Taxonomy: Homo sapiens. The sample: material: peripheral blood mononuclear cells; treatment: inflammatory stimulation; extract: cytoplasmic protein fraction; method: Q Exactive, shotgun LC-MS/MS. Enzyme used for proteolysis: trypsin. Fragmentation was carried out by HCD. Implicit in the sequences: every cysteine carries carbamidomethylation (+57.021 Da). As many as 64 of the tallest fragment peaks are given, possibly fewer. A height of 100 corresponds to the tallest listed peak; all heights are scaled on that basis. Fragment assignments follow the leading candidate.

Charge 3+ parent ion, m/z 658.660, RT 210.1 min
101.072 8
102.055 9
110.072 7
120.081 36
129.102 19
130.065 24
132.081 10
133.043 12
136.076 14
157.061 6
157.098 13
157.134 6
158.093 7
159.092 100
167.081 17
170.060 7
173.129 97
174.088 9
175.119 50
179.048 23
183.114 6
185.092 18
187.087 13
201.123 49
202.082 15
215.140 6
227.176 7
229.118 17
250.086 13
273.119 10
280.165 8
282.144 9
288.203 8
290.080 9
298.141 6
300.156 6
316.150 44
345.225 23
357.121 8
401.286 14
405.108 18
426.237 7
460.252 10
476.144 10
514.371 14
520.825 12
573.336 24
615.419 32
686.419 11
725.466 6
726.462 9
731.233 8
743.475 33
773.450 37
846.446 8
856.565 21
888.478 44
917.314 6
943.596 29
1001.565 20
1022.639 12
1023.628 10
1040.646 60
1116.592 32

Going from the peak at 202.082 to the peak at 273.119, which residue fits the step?
Measured gap 71.037 versus residue mass 71.037: a match to alanine (A).

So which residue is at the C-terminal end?
Arginine, i.e. R.

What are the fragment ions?
imm Q 101.072 | imm E 102.055 | imm C(cam) 133.043 | y1-NH3 158.093 | imm W 159.092 | a2 174.088 | y1 175.119 | b2 202.082 | b3 273.119 | y2 288.203 | y3 401.286 | int CED 405.108 | int PSLQ 426.237 | int ACED 476.144 | y4 514.371 | y9++ 520.825 | y5 615.419 | y6-H2O 725.466 | b7-NH3 731.233 | y6 743.475 | y7 856.565 | b8-NH3 917.314 | y8 943.596 | y9-H2O 1022.639 | y9-NH3 1023.628 | y9 1040.646

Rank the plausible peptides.
1. NSACEDAWPSLQTLILR	good, 90%